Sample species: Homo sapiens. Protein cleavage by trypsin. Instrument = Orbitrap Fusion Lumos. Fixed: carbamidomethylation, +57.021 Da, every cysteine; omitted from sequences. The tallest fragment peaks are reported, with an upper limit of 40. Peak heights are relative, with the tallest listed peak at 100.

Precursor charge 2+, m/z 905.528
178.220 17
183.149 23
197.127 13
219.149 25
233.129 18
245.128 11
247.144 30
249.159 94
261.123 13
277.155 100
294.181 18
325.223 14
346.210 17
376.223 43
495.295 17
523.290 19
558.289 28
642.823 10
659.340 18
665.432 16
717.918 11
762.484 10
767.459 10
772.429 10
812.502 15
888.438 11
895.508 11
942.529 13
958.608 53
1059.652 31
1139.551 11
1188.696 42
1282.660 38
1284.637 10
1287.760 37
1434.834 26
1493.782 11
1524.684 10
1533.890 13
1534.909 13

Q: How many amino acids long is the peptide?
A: The peptide has 15 residues.

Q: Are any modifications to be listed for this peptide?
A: No modification to report.

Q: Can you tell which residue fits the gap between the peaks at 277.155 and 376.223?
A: Subtraction gives 99.068, which matches the residue mass of valine (V) (99.068).

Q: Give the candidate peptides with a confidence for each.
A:
1) YIVFVETPVKINLFK | confident, 99%

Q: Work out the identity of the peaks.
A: 294.181 is y2; 762.484 is y6; 958.608 is y8; 1059.652 is y9; 1188.696 is y10; 1287.760 is y11; 1434.834 is y12; 717.918 is y12^2+; 1533.890 is y13; 767.459 is y13^2+; 277.155 is b2; 376.223 is b3; 523.290 is b4; 249.159 is a2; 495.295 is a4; 197.127 is int. PV; 219.149 is int. VF-28; 247.144 is int. VF; 325.223 is int. PVK; 346.210 is int. VFV; 665.432 is int. PVKINL

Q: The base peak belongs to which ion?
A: The annotation at m/z 277.155 is b2, which stands for the first 2 residues (YI), charge 1+.

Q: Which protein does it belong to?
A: Retinoid isomerohydrolase (RPE65, Q16518), residues 249 to 263.

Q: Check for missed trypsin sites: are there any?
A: 1 left uncut: after K10.

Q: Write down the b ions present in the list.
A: b2, b3 and b4.